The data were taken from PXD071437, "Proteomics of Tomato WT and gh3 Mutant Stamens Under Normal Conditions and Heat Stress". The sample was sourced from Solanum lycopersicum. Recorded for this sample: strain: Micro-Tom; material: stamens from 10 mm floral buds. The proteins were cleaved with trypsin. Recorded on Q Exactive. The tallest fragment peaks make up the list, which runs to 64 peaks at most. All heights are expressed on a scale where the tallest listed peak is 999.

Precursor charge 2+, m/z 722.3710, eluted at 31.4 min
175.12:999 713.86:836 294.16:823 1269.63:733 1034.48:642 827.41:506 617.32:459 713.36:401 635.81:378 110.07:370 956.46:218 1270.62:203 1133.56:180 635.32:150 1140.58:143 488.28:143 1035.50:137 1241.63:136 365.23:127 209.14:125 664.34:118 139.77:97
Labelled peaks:
mz,ion
175.12,y1+ +R
488.28,y4+ +LAE
617.32,y5+ +E
294.16,b3+ +VGH
827.41,b7+
956.46,b8+ +E
1140.58,b10+ +LA
1269.63,b11+ +E
635.32,b11++
1034.48,y8-NH3+
1133.56,y9-NH3+
1270.62,y10-NH3+
635.81,y10-NH3++
1241.63,a11+
713.36,precursor-H2O++
713.86,precursor-NH3++
110.07,imm. H
Possible identities: {"VGHVYRDELAER": "highly likely"}
Modified residues: none | Elemental formula: C62H98N20O20 | Calculated mass: 1442.7266 Da | Explained intensity: 92% | Bonds covered: 5 of 11 | Protein match: Cupin type-1 domain-containing protein (LOC101260540, A0A3Q7H3C7) | Residues: 108-119 | Species: Solanum lycopersicum | Stretches of unproven order: V1-H3, V4-D7, L9-A10